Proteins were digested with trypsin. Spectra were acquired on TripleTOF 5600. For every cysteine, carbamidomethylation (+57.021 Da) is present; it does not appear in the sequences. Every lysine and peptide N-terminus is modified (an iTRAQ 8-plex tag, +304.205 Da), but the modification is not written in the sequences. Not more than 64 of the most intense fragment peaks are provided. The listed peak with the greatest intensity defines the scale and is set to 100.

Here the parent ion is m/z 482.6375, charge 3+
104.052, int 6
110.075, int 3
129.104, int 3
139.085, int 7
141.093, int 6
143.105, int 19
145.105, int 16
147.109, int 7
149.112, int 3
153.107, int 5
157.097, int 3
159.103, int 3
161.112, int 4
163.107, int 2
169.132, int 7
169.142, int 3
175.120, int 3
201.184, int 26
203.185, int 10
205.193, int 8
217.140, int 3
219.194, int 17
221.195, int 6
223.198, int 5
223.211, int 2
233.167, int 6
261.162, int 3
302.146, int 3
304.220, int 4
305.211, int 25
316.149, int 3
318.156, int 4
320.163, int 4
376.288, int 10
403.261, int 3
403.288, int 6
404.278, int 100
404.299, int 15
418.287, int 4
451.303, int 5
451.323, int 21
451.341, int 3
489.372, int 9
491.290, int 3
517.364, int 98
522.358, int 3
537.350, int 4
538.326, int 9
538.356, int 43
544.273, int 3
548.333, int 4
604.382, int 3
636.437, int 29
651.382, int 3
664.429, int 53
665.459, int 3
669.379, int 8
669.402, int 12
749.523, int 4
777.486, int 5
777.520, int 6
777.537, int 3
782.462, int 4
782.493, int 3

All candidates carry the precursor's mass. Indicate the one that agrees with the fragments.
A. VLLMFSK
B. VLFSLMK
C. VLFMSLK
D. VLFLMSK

Candidate D. Ion matches (b and y): 4 for A, 5 for B, 5 for C and 8 for D.

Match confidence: very high, 99%
Annotation: 104.052: immonium M, 261.162: y2-NH3++, 305.211: cleaved tag, 376.288: a1, 404.278: b1, 451.323: y1, 489.372: a2, 517.364: b2, 538.356: y2, 636.437: a3, 651.382: y3-H2O, 664.429: b3, 669.402: y3, 749.523: a4, 777.520: b4, 782.462: y4